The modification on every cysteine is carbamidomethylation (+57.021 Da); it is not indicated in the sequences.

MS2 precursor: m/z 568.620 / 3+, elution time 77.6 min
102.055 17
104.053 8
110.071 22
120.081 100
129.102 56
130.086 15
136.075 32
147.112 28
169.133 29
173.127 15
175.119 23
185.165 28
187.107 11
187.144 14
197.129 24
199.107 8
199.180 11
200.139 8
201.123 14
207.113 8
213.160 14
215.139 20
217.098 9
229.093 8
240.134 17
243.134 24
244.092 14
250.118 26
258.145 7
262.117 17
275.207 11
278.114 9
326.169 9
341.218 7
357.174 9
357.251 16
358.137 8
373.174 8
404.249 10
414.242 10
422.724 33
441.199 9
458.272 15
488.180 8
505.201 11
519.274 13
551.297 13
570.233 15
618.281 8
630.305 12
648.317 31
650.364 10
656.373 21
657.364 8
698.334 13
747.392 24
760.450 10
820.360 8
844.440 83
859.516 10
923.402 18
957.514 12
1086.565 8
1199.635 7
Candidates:
#1 FNNELELPVDEEKK (98%)
Chemical formula: C75H118N18O27; Calculated monoisotopic mass: 1702.8414 Da; Intensity explained: 48%; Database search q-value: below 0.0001; Protein: Transmembrane protein (DPMN_193107, A0A9D3Y5B3)
Interpreted peaks: 102.055 = Imm-E | 120.081 = Imm-F | 129.102 = y1-H2O+ | 130.086 = y1-NH3+ | 147.112 = y1+ | 258.145 = y4-H2O++ | 262.117 = b2+ | 275.207 = y2+ | 357.174 = NEL internal | 358.137 = NNE internal | 404.249 = y3+ | 422.724 = y7++ | 441.199 = PVDE internal | 488.180 = b4-NH3+ | 505.201 = b4+ | 618.281 = b5+ | 630.305 = y5-H2O+ | 648.317 = y5+ | 698.334 = PVDEEK internal | 747.392 = y6+ | 844.440 = y7+ | 957.514 = y8+ | 1086.565 = y9+ | 1199.635 = y10+

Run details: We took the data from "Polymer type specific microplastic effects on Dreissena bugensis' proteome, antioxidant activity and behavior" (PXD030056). Material from Dreissena rostriformis bugensis was analysed. Recorded for this sample: material: digestive gland. The protein sample was treated with trypsin for digestion. Tandem mass spectra were obtained on Q Exactive HF-X.